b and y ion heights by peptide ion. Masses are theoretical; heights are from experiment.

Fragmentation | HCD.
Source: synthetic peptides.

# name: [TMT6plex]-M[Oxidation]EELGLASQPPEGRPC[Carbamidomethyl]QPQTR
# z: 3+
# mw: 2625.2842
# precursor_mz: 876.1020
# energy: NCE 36
m/z                   relative abundance    Annotation
-----------------------------------------------------------------
175.119               42                    y1
377.206               5                     b1
443.714               5                     y7²⁺
501.278               26                    y4
550.275               95                    y9²⁺
635.291               16                    b3
711.849               79                    y12²⁺
748.375               5                     b4
775.878               5                     y13²⁺
805.396               37                    b5
819.394               21                    y14²⁺
870.943               5                     b14²⁺
886.420               79                    y7
911.455               5                     y16²⁺
918.480               16                    b6
939.966               63                    y17²⁺
996.508               42                    y18²⁺
1061.029              26                    y19²⁺
1125.550              58                    y20²⁺
1204.608              100                   b9

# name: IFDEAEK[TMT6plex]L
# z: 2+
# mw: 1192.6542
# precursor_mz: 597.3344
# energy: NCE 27
m/z                   relative abundance    Annotation
-----------------------------------------------------------------
132.102               1                     y1
261.160               41                    b2
376.187               30                    b3
409.745               2                     y5²⁺
467.258               4                     y6²⁺
489.360               48                    y2
505.229               14                    b4
531.787               28                    b7²⁺
540.792               12                    y7²⁺
576.266               7                     b5
618.402               64                    y3
689.440               56                    y4
705.309               4                     b6
818.482               28                    y5
933.509               100                   y6
1080.578              12                    y7

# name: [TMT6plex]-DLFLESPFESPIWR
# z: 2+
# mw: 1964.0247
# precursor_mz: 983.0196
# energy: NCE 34
m/z                   relative abundance    Annotation
-----------------------------------------------------------------
175.119               39                    y1
345.197               100                   b1
361.198               10                    y2
458.281               77                    b2
474.282               2                     y3
571.335               24                    y4
605.350               100                   b3
658.367               75                    y5
718.434               58                    b4
787.410               5                     y6
847.476               85                    b5
934.508               70                    b6
1031.531              57                    y8
1118.563              67                    y9
1178.630              9                     b8
1247.605              40                    y10
1307.672              25                    b9
1360.690              39                    y11
1394.704              17                    b10
1491.757              1                     b11
1507.758              28                    y12
1604.841              4                     b12
1620.842              17                    y13
1790.920              2                     b13

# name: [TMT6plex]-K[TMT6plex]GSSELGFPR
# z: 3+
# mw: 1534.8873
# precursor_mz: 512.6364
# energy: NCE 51
m/z                   relative abundance    Annotation
-----------------------------------------------------------------
175.119               79                    y1
210.124               7                     y3²⁺
272.172               56                    y2
294.218               3                     b1²⁺
322.728               4                     b2²⁺
366.244               19                    b3²⁺
403.214               3                     y7²⁺
409.760               43                    b4²⁺
419.240               8                     y3
474.282               100                   b5²⁺
476.262               29                    y4
530.824               12                    b6²⁺
559.335               12                    b7²⁺
587.428               7                     b1
589.346               38                    y5
718.388               14                    y6
805.420               7                     y7
892.452               4                     y8
947.556               18                    b5
949.474               11                    y9

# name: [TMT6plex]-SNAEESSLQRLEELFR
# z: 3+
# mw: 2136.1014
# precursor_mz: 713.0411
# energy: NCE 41
m/z                   relative abundance    Annotation
-----------------------------------------------------------------
175.119               100                   y1
317.202               6                     b1
322.187               11                    y2
431.245               28                    b2
435.271               40                    y3
502.282               42                    b3
564.314               40                    y4
631.325               59                    b4
666.341               9                     b10²⁺
689.378               40                    y11²⁺
693.357               30                    y5
753.899               24                    y12²⁺
760.367               33                    b5
787.405               51                    b12²⁺
806.441               39                    y6
847.399               30                    b6
851.926               93                    b13²⁺
853.939               9                     y14²⁺
908.468               20                    b14²⁺
934.432               36                    b7
982.002               30                    b15²⁺

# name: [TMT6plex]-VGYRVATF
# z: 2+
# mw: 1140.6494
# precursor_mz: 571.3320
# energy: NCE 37
m/z                   relative abundance    Annotation
-----------------------------------------------------------------
166.086               62                    y1
267.134               52                    y2
329.239               40                    b1
353.216               77                    b4²⁺
386.260               27                    b2
402.750               15                    b5²⁺
438.269               29                    b6²⁺
488.793               38                    b7²⁺
549.323               100                   b3
593.341               10                    y5
705.424               6                     b4
756.404               10                    y6
813.425               88                    y7
875.530               4                     b6
976.578               4                     b7

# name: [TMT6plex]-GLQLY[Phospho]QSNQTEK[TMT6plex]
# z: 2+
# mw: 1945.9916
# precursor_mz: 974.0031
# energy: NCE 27
m/z                   relative abundance    Annotation
-----------------------------------------------------------------
287.192               23                    b1
376.276               100                   y1
400.276               63                    b2
505.318               32                    y2
528.334               71                    b3
606.366               34                    y3
641.418               40                    b4
734.425               20                    y4
848.468               17                    y5
884.448               40                    b5
935.500               36                    y6
1012.507              30                    b6
1063.558              27                    y7
1099.539              8                     b7
1213.582              12                    b8
1306.588              27                    y8
1341.640              16                    b9
1419.672              24                    y9
1442.688              9                     b10
1571.730              26                    b11
1660.814              8                     y11

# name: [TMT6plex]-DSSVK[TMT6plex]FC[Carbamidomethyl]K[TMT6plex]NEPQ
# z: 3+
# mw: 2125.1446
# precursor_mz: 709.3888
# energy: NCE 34
m/z                   relative abundance    Annotation
-----------------------------------------------------------------
147.076               38                    y1
244.129               100                   y2
345.197               72                    b1
432.229               16                    b2
488.297               25                    b5²⁺
519.261               25                    b3
561.832               16                    b6²⁺
618.330               25                    b4
641.847               12                    b7²⁺
754.918               6                     y8²⁺
820.476               9                     b8²⁺
844.473               9                     y5
877.497               6                     b9²⁺
891.485               12                    y11²⁺
942.019               12                    b10²⁺
975.588               6                     b5
1004.503              12                    y6
1151.572              9                     y7

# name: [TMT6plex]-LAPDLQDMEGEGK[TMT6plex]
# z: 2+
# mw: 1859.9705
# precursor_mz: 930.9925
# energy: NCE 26
m/z                   relative abundance    Annotation
-----------------------------------------------------------------
343.254               66                    b1
376.276               45                    y1
414.291               100                   b2
433.297               32                    y2
562.340               4                     y3
619.361               26                    y4
626.371               46                    b4
724.350               12                    y11²⁺
739.455               8                     b5
748.404               10                    y5
759.869               19                    y12²⁺
867.514               12                    b6
879.444               46                    y6
982.541               37                    b7
994.471               14                    y7
1113.581              6                     b8
1122.530              12                    y8
1235.614              39                    y9
1242.624              16                    b9
1350.641              4                     y10
1428.688              13                    b11
1447.694              80                    y11
1518.731              33                    y12

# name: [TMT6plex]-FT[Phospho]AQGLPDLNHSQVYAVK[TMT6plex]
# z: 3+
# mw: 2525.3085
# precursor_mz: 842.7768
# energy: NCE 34
m/z                   relative abundance    Annotation
-----------------------------------------------------------------
376.276               85                    y1
377.239               16                    b1
475.344               44                    y2
546.381               57                    y3
558.253               13                    b2
580.835               18                    y8²⁺
637.856               5                     y9²⁺
694.398               8                     y10²⁺
709.445               100                   y4
752.363               7                     b11²⁺
757.348               11                    b4
795.879               6                     b12²⁺
800.438               22                    y12²⁺
808.513               44                    y5
814.370               12                    b5
859.909               7                     b13²⁺
885.491               2                     y14²⁺
909.443               7                     b14²⁺
927.454               32                    b6
936.572               33                    y6
985.039               5                     y16²⁺
1023.604              40                    y7
1139.534              9                     b8
1160.662              7                     y8
1252.618              3                     b9
1274.705              3                     y9
1366.661              7                     b10
1599.869              3                     y12

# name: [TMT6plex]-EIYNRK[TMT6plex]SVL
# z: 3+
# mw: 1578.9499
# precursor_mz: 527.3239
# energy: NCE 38
m/z                   relative abundance    Annotation
-----------------------------------------------------------------
132.102               14                    y1
231.170               13                    y2
359.213               58                    b1
416.284               6                     y5²⁺
453.256               22                    b5²⁺
472.297               100                   b2
473.306               28                    y6²⁺
554.837               29                    y7²⁺
611.379               67                    y8²⁺
631.885               7                     b6²⁺
635.360               45                    b3
675.460               23                    y4
749.403               13                    b4
905.504               5                     b5

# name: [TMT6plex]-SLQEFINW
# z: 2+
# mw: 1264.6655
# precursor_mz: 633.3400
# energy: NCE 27
m/z                   relative abundance    Annotation
-----------------------------------------------------------------
205.097               29                    y1
319.140               72                    y2
430.286               4                     b2
432.224               7                     y3
558.345               10                    b3
687.387               65                    b4
834.456               100                   b5
947.540               96                    b6
1061.583              39                    b7